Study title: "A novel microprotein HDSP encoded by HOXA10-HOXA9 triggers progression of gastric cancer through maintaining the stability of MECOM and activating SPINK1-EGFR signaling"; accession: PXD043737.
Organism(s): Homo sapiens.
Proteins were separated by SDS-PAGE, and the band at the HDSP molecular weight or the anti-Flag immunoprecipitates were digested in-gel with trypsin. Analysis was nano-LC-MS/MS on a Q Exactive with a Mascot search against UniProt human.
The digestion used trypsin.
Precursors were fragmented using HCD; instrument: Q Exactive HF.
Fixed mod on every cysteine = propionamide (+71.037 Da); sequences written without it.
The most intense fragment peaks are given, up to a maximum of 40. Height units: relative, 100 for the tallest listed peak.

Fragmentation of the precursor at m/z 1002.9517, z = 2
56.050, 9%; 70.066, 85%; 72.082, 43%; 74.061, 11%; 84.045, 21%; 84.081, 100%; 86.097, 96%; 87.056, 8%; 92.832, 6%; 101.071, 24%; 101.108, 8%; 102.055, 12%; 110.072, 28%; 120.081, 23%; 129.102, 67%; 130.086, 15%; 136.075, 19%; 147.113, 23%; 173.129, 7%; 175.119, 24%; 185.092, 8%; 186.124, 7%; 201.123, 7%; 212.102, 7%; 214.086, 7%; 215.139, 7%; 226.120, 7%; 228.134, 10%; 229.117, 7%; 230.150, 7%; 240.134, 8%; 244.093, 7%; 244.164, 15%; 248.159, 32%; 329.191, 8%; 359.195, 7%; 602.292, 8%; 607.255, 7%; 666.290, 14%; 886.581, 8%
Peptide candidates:
- KFM(ox)QDPM(ox)EIFVDDETK - fairly high
Modifications: oxidation on M3 and oxidation on M7; Mass error: +1.6 ppm; Matched intensity: 74%; Cleavages seen: 4 of 15; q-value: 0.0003; Protein: Spliceosome RNA helicase DDX39B (DDX39B, Q13838); Location: 241-256; Observed mass: 2003.889 Da; Residues the ladder does not order: K1-D5, P6-V11, D12-E14
Peak annotations: imm(P) (70.066); imm(V) (72.082); imm(T) (74.061); imm(E-H2O) (84.045); imm(K-NH3) (84.081); imm(L/I) (86.097); imm(Q) (101.071); a1 (101.108); imm(E) (102.055); imm(F) (120.081); y1-H2O (129.102); y1-NH3 (130.086); y1 (147.113); y2-H2O (230.150); internal-QD (244.093); y2 (248.159); y3-H2O (359.195); b5-CH4SO (602.292); y5 (607.255); b5 (666.290)